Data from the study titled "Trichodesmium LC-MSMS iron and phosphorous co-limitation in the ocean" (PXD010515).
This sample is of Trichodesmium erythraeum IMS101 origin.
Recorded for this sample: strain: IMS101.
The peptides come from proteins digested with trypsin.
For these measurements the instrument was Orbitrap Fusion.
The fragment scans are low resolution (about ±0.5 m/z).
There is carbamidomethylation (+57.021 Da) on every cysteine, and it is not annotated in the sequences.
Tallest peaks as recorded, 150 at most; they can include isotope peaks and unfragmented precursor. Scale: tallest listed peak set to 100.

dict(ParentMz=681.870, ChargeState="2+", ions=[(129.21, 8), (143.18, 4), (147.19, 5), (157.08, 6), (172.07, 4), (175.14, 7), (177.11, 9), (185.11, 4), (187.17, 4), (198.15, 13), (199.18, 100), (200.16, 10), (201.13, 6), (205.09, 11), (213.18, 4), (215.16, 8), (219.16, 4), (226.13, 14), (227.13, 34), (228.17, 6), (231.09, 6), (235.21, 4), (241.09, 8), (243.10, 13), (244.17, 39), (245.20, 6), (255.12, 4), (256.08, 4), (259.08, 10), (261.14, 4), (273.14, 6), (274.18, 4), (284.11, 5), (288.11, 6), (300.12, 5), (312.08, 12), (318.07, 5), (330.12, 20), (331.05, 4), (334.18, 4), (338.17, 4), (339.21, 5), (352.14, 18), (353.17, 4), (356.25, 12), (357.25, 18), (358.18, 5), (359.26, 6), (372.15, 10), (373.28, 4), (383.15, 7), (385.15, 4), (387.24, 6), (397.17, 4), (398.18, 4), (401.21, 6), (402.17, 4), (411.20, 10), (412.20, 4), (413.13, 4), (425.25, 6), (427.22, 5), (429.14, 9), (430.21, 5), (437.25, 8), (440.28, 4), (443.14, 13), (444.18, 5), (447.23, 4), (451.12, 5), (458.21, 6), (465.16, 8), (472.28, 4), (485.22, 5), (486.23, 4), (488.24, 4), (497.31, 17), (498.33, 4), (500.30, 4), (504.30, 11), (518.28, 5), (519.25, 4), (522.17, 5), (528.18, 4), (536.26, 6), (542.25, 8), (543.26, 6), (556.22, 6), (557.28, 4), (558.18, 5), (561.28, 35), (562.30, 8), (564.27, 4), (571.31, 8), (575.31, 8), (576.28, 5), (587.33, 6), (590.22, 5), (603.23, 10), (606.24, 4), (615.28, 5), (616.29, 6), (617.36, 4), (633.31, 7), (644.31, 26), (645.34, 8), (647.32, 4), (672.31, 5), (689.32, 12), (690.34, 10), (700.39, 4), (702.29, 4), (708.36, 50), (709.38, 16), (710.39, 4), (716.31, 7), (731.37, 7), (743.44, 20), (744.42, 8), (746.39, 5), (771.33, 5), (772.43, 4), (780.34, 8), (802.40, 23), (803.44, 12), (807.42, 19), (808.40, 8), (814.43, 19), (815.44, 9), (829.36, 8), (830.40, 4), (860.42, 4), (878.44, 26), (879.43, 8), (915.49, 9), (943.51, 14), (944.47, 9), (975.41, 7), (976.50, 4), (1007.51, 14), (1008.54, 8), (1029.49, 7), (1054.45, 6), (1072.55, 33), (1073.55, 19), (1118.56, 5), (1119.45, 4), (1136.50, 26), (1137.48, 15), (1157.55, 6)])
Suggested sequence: IIEEAVFGM[Oxidation]LPK
Chance of being right: 99%
Modifications: oxidation on M9
Elemental formula: C63H103N13O18S
Explained intensity: 38%
Bond coverage: 10 of 11
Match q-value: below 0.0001
Protein match: Large ribosomal subunit protein uL13 (rplM, Q110D4)
Organism: Trichodesmium erythraeum
Precursor neutral mass: 1361.725 Da
Order not shown by the fragments: none
Identified fragments: y1 147.19, y2 244.17, y3 357.25, y4 504.30, y5 561.28, y6 708.36, y7 807.42, y8 878.44, y9 1007.51, y10 1136.50, b2 227.13, b3 356.25, b4 485.22, b5 556.22, b7 802.40, y2-H2O 226.13, y10-H2O 1118.56, b3-H2O 338.17, a2 199.18, y3 M+1 358.18, y5 M+1 562.30, y6 M+1 709.38, b7 M+1 803.44, y7 M+1 808.40, y8 M+1 879.43, y9 M+1 1008.54, y10-H2O M+1 1119.45, y10 M+1 1137.48